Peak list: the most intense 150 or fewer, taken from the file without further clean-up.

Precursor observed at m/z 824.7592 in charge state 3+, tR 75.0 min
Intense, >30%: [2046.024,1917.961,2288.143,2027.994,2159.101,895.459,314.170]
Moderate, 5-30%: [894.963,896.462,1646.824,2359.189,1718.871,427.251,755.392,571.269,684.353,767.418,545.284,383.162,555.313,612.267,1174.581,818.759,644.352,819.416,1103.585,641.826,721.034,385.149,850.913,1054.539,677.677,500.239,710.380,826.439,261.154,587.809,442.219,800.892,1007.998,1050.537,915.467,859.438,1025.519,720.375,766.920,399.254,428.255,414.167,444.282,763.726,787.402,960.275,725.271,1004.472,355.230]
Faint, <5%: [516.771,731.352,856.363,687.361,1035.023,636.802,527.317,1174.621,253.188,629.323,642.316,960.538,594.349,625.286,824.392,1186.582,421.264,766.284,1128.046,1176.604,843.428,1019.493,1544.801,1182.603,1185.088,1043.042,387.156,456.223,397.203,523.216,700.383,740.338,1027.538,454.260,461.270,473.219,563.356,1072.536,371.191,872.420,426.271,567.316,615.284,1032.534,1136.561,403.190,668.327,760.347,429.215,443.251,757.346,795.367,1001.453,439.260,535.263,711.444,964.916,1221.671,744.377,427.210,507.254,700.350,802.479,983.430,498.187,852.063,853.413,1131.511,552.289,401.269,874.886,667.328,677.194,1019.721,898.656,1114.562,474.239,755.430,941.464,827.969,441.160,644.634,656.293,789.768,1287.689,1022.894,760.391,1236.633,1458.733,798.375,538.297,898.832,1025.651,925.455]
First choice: IAELQEAADLMLAADDKNVTVNK [high, 99%]
Modifications: none; Elemental formula: C105H178N28O38S; Theoretical neutral mass: 2471.2578 Da; Error: -0.8 ppm; Matched intensity: 56%; Bond coverage: 17 of 22; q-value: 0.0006; Protein match: Starch-binding associating with outer membrane (SAMN05444388_102377, A0A1M5J402); Species: Flavobacterium johnsoniae; Neutral mass: 2471.256 Da; Peptide ends: one end was not made by the enzyme; Order not shown by the fragments: K17-V19, T20-V21, N22-K23
Ions assigned:
ion	m/z
y2+	261.154
y4+	461.270
y7+	802.479
y9+	1032.534
y9++	516.771
y10+	1103.585
y10++	552.289
y11+	1174.621
y11++	587.809
y12+	1287.689
y12++	644.352
y15+	1646.824
y16++	859.438
y17++	894.963
y18+	1917.961
y19+	2046.024
y20+	2159.101
y20+++	720.375
y21+	2288.143
y22+	2359.189
b3+	314.170
b4+	427.251
b5+	555.313
b6+	684.353
b7+	755.392
b8+	826.439
b9+	941.464
b10+	1054.539
y16-NH3++	850.913
y19-H2O+	2027.994
b5-NH3+	538.297
b6-NH3+	667.328
a5+	527.317
prec-H2O+++	818.759
prec++	1236.633
int. ELQ	371.191
int. ELQE	500.239
b4+ isotope	428.255
y17++ isotope	895.459

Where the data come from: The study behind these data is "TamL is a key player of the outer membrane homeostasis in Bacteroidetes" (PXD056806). This one is from Flavobacterium johnsoniae. Experimental condition: medium: CYE medium. The digesting enzyme was trypsin. MS/MS acquired on timsTOF Pro.